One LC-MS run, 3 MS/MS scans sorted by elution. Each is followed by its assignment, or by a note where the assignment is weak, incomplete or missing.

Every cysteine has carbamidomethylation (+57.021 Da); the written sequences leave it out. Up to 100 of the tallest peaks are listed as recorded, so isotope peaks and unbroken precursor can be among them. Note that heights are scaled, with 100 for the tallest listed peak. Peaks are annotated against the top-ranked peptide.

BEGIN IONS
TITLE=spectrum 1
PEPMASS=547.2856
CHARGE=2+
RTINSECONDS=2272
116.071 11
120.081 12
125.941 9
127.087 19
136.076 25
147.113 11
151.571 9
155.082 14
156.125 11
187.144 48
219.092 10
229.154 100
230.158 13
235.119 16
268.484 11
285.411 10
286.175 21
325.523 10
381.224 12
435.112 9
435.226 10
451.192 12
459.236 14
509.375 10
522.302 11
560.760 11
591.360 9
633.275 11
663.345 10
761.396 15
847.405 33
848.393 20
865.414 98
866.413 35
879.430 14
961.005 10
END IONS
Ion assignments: 229.154 y2+, 286.175 y3+, 879.430 y9+, 522.302 b5+, 865.414 b9+, 847.405 b9-H2O+, 848.393 b9-NH3+, 187.144 a2+, 127.087 internal GP-CO, 155.082 internal GP, 230.158 y2+ M+1, 866.413 b9+ M+1
Suggested sequence: TLGHLNGDGPL 0.80 or other 0.20
Observed mass: 1092.557 Da

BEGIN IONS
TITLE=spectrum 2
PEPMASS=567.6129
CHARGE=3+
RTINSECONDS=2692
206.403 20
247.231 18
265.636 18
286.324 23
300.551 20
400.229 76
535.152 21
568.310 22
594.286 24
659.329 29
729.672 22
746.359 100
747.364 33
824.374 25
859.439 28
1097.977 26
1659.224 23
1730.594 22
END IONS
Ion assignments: 400.229 y4+, 659.329 y6+, 746.359 y7+, 859.439 y8+, 594.286 b7-H2O+, 824.374 b9-H2O+, 747.364 y7+ M+1
Suggested sequence: PDAGASLETLSCVPGAR 0.70 or PDAGASLETISCVPGAR 0.20
Observed mass: 1699.817 Da

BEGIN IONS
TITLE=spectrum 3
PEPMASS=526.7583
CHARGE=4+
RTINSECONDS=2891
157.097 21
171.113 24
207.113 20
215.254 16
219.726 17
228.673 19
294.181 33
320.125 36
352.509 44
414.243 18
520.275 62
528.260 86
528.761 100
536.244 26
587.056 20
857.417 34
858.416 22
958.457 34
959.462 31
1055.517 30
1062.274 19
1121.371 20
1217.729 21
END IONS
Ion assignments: 294.181 y2+, 520.275 y4+, 857.417 y7+, 958.457 y8+, 1055.517 y9+, 352.509 y9+++, 320.125 b3+, 171.113 internal VA, 536.244 internal PTAEH, 858.416 y7+ M+1, 959.462 y8+ M+1
Suggested sequence: GDFVADDTILPTAEHPEFK selected as M+2 0.90
Observed mass: 2103.004 Da (M+2 peak)

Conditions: Phages purified on CsCl gradient, dialyzed, acetone precipitated, urea denatured, reduced/alkylated, C18 SPE cleanup, overnight trypsin digestion; nano-LC on C18 EasySpray column, 90 min gradient, DDA on Orbitrap Fusion Lumos. Experimental condition: organism: Escherichia phage; strain: phi296; material: CsCl-purified phage particles; shiga toxin gene: absent. The protease used was trypsin. The mass spectrometer used was Orbitrap Fusion Lumos, with HCD as the fragmentation method.